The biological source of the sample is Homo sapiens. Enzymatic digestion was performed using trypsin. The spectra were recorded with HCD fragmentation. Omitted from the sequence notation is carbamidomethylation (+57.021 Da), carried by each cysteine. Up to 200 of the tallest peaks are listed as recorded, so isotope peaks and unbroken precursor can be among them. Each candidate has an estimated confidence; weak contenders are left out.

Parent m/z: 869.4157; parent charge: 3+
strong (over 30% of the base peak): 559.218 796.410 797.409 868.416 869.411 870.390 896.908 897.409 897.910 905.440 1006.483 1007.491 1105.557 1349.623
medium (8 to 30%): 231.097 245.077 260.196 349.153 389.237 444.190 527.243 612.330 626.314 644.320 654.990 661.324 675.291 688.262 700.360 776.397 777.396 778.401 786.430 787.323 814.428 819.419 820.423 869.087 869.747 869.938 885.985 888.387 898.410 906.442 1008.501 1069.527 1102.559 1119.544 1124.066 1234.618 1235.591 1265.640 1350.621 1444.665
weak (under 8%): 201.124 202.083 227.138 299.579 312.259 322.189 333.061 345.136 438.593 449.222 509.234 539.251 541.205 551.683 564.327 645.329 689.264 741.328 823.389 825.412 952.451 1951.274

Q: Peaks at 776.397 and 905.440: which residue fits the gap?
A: The residue matching the gap of 129.043 is glutamate (E), residue mass 129.043.

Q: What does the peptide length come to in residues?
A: Peptide length = 23 residues.

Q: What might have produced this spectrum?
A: TENSLVGLPSCVDEVTECNLELK
ID confidence: secure, 99%

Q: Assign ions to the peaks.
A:
201.12  int(SL)
202.08  int(NS)
231.10  b2
245.08  int(DE)
260.20  y2
345.14  b3
389.24  y3
444.19  int(PSCV)
527.24  b5-H2O
559.22  int(PSCVD)
626.31  b6-H2O
644.32  b6
645.33  b6 isotope
688.26  int(PSCVDE)
689.26  int(PSCVDE) isotope
776.40  y6
777.40  y6 isotope
778.40  y6 2nd isotope
786.43  a8
796.41  b8-H2O
797.41  b8-NH3
814.43  b8
869.41  precursor+++
869.75  precursor+++ isotope
888.39  y15-NH3++
896.91  y15++
897.41  y15++ isotope
897.91  y15++ 2nd isotope
898.41  y15++ 3rd isotope
905.44  y7
906.44  y7 isotope
1006.48  y8
1007.49  y8 isotope
1008.50  y8 2nd isotope
1105.56  y9
1349.62  y11
1350.62  y11 isotope

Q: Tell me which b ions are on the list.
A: b2, b3, b6 and b8.

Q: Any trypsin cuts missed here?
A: It has none.